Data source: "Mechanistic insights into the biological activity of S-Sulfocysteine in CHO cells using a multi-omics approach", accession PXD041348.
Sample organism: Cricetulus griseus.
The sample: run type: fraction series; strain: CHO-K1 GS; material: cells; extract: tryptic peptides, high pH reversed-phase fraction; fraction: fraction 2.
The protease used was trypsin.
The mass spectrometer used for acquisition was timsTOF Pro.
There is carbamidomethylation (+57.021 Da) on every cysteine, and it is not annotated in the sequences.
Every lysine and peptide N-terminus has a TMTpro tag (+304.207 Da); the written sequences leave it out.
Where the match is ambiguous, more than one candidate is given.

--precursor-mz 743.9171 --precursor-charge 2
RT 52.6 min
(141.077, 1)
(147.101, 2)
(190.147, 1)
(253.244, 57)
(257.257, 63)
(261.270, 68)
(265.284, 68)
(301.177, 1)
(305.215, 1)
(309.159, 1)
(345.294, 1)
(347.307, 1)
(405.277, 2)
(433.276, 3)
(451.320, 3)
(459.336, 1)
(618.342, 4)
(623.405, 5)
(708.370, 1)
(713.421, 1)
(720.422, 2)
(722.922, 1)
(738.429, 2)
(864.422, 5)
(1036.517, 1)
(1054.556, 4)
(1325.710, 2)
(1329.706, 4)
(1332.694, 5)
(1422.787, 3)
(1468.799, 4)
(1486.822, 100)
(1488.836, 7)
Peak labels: 305.215 [tag ion], 405.277 [a1], 433.276 [b1], 451.320 [y1], 618.342 [b3], 623.405 [y3], 720.422 [y4-H2O], 738.429 [y4], 864.422 [b5], 1036.517 [b7], 1054.556 [y7], 1486.822 [p]
Proposed peptides: {"QGQMDTAK": "fairly high"}
Mods: only the fixed ones | Theoretical neutral mass: 1485.8107 Da | Intensity explained: 31% | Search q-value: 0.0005 | Measured neutral mass: 1485.820 Da